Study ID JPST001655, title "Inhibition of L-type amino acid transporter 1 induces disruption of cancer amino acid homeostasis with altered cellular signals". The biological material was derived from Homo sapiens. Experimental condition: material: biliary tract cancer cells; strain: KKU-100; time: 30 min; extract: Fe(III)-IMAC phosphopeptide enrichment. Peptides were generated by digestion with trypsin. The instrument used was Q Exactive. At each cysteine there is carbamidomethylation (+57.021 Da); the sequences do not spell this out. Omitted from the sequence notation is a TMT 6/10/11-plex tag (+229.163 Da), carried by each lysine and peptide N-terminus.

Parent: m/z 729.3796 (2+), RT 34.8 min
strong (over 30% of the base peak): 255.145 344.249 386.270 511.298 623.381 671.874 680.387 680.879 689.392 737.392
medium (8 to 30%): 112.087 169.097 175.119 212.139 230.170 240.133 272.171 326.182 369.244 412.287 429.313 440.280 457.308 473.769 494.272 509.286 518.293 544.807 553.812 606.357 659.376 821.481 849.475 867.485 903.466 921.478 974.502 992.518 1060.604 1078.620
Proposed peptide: RAPS[Phospho]PEPAAPR 0.99
Mods: phosphorylation on S4; Chemical formula: C57[13C]4H102N18[15N]O20P; Monoisotopic mass: 1456.7391 Da; Precursor mass error: +3.8 ppm; Matched intensity: 62%; Bonds covered: 6 of 10; Protein: B-cell lymphoma 3 protein (BCL3, P20749); Position in protein: 38-48; Organism: Homo sapiens
Marked peaks: R-NH3 immonium = 112.087 | int. AP = 169.097 | y1 = 175.119 | intact tag = 230.170 | int. PAA = 240.133 | y2-NH3 = 255.145 | y2 = 272.171 | y3-NH3 = 326.182 | b1 = 386.270 | a2 = 429.313 | b2-NH3 = 440.280 | b2 = 457.308 | b7-H3PO4^2+ = 473.769 | y5-NH3 = 494.272 | b8-H3PO4^2+ = 509.286 | y5 = 511.298 | b9-H3PO4^2+ = 544.807 | b4-H3PO4 = 623.381 | precursor-H3PO4^2+ = 680.387 | y7 = 737.392 | b6-H3PO4 = 849.475 | y9-H3PO4 = 903.466 | y10-H3PO4 = 974.502